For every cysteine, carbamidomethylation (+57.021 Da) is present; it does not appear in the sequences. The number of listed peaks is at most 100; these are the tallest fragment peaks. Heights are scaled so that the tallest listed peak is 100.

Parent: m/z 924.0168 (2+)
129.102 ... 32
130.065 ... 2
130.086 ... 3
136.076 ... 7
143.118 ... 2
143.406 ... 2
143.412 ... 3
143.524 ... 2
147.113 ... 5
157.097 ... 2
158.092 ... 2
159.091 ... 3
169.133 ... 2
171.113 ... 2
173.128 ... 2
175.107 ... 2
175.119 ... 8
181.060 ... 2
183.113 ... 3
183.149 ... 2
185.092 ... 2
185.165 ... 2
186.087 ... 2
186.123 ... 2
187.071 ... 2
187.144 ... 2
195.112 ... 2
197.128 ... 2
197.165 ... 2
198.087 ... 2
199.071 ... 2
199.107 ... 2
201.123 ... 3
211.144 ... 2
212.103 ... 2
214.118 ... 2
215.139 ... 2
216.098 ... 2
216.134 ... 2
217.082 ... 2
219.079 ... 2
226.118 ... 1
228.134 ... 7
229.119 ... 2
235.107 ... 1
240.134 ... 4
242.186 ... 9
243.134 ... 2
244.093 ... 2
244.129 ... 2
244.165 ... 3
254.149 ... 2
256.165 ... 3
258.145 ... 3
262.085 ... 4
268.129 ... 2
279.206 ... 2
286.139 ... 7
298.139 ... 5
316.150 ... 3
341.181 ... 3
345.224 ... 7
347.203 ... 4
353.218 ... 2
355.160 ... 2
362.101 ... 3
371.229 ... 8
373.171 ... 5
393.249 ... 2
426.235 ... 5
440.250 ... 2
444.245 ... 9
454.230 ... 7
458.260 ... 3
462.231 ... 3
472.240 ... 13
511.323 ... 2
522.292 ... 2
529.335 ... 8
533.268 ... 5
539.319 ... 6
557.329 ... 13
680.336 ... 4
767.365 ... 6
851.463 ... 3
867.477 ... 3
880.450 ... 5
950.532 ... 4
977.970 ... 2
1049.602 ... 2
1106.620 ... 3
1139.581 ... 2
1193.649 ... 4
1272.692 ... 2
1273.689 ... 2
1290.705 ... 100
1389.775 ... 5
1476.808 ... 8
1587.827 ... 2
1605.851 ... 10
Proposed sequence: IKESVPSGVVTYLEGIR
Reliability: 99%
Other contenders: none in contention
Mods: none
Share of listed intensity explained: 68%
Cleavages seen: 12 of 16
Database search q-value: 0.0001
Neutral mass: 1846.019 Da
Order not shown by the fragments: T11-E14, G15-I16
Matched peaks:
| m/z | ion |
|---|---|
| 129.102 | int. GV-28 |
| 136.076 | immonium Y |
| 143.118 | int. GI-28 |
| 157.097 | int. GV |
| 158.092 | y1-17 |
| 169.133 | int. VP-28 |
| 171.113 | int. GI |
| 173.128 | int. VT-28 |
| 175.119 | y1 |
| 183.113 | int. VT-18 |
| 185.092 | int. PS |
| 187.071 | int. EG |
| 197.128 | int. VP |
| 199.071 | int. ES-18 |
| 201.123 | int. VT |
| 215.139 | int. LE-28 |
| 217.082 | int. ES |
| 226.118 | int. SGV-18 |
| 240.134 | int. KE-18 |
| 242.186 | b2 |
| 243.134 | int. LE |
| 244.129 | int. SGV |
| 256.165 | int. GVV |
| 258.145 | int. KE |
| 298.139 | int. ESV-18 |
| 316.150 | int. ESV |
| 341.181 | int. VPSG |
| 345.224 | y3 |
| 353.218 | b3-18 |
| 371.229 | b3 |
| 440.250 | b4-18 |
| 444.245 | int. KESV |
| 458.260 | b4 |
| 529.335 | a5 |
| 539.319 | b5-18 |
| 557.329 | b5 |
| 851.463 | y7 |
| 867.477 | y16^2 |
| 950.532 | y8 |
| 1049.602 | y9 |
| 1106.620 | y10 |
| 1193.649 | y11 |
| 1272.692 | y12-18 |
| 1273.689 | y12-17 |
| 1290.705 | y12 |
| 1389.775 | y13 |
| 1476.808 | y14 |
| 1587.827 | y15-18 |
| 1605.851 | y15 |

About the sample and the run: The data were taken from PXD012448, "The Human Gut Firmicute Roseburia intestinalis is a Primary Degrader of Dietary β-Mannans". The sample was prepared from Roseburia intestinalis L1-82. Mid-exponential cultures; bead-beating lysis, TCA precipitation, SDS-PAGE cut into five slices, in-gel tryptic digestion, C18 ZipTip desalting; nanoLC-MS/MS on Q Exactive; MaxQuant label-free quantification. Sample details: strain: L1-82; genome: PRJNA30005; medium: YCFA with 0.5% glucose; time: mid-exponential phase. For digestion, trypsin was used. The fragmentation method was HCD, and the measurements were made on Q Exactive.